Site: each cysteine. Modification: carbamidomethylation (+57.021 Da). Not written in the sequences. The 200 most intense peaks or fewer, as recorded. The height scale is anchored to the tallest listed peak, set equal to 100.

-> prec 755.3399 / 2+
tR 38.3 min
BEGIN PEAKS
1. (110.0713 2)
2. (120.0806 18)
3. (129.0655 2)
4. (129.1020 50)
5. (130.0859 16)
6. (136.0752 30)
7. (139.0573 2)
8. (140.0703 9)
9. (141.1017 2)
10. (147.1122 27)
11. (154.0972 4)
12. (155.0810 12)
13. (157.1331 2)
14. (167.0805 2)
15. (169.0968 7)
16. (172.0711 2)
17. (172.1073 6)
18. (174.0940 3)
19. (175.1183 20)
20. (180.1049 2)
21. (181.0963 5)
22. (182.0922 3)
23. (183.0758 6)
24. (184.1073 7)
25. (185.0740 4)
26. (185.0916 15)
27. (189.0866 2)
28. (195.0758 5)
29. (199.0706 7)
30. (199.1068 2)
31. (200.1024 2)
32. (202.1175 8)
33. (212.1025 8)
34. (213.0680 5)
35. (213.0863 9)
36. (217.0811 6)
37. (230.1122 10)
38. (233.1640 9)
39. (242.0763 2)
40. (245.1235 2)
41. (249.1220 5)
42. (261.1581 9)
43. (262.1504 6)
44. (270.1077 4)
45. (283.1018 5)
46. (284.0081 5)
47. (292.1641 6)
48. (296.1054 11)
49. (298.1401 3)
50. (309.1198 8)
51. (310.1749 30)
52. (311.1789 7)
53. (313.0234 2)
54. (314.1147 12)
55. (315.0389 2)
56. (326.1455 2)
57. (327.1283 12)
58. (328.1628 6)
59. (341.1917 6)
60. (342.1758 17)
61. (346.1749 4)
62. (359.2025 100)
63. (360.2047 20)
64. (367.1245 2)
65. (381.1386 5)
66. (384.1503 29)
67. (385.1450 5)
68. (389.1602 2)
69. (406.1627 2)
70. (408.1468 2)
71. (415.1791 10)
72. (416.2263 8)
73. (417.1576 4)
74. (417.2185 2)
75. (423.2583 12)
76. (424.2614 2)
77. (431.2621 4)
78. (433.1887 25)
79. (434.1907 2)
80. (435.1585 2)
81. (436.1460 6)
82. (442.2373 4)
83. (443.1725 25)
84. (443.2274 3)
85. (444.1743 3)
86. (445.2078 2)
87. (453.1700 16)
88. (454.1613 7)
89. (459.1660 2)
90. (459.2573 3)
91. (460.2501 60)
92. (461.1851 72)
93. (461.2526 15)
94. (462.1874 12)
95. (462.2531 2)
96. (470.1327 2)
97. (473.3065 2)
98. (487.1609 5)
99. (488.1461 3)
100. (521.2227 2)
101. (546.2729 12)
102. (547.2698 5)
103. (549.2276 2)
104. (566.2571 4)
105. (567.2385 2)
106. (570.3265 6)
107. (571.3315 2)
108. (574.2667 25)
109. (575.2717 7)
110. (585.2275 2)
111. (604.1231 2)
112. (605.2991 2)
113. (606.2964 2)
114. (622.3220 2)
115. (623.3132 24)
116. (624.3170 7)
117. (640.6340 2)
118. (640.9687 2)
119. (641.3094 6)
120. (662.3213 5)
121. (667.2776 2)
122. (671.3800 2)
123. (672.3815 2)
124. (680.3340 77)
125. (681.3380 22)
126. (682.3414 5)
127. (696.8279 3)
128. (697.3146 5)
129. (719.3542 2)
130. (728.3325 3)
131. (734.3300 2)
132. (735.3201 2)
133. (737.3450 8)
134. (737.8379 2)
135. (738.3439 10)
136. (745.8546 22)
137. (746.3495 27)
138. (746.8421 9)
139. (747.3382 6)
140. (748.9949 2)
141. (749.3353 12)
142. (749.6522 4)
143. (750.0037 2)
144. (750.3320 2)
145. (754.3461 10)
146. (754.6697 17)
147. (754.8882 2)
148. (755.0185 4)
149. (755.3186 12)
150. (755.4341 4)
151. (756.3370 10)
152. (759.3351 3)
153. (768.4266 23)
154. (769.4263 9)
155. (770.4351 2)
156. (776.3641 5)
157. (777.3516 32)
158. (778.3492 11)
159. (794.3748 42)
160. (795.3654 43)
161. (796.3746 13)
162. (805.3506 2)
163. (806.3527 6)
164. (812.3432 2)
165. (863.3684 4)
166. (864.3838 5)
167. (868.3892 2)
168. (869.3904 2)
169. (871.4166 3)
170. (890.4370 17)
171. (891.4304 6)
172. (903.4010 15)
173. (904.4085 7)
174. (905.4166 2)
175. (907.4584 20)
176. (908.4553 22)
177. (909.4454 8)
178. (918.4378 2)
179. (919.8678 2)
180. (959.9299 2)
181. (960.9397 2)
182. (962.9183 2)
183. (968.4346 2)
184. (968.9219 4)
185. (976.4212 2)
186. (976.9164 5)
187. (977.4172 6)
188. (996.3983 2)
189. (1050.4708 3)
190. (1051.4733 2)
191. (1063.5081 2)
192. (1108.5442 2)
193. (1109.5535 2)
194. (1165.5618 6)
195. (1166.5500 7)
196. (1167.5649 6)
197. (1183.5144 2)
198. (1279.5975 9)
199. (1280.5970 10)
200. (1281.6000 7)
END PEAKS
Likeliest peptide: [Acetyl]-QTNGCLNGYTPSR, probability 99%
Formula: C61H96N20O23S; Error: -1.7 ppm; Share of listed intensity explained: 33%; Taxon: Homo sapiens; Residues the ladder does not order: Q1-C5
Assignments: 136.08 (imm(Y)) | 175.12 (y(1)+) | 245.12 (y(2)-NH3+) | 262.15 (y(2)+) | 341.19 (y(3)-H2O+) | 342.18 (y(3)-NH3+) | 359.20 (y(3)+) | 360.20 (y(3)+ 13C) | 442.24 (y(4)-H2O+) | 443.23 (y(4)-NH3+) | 460.25 (y(4)+) | 461.25 (y(4)+ 13C) | 462.25 (y(4)+ 13C2) | 605.30 (y(5)-H2O+) | 623.31 (y(5)+) | 624.32 (y(5)+ 13C) | 662.32 (y(6)-H2O+) | 680.33 (y(6)+) | 681.34 (y(6)+ 13C) | 682.34 (y(6)+ 13C2) | 776.36 (y(7)-H2O+) | 777.35 (y(7)-NH3+) | 778.35 (y(7)-NH3+ 13C) | 794.37 (y(7)+) | 890.44 (y(8)-NH3+) | 907.46 (y(8)+) | 908.46 (y(8)+ 13C) | 1050.47 (y(9)-NH3+) | 1051.47 (y(9)-NH3+ 13C)

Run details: Organism of origin: Homo sapiens. Protein cleavage by trypsin. The technique used to fragment the peptides was HCD.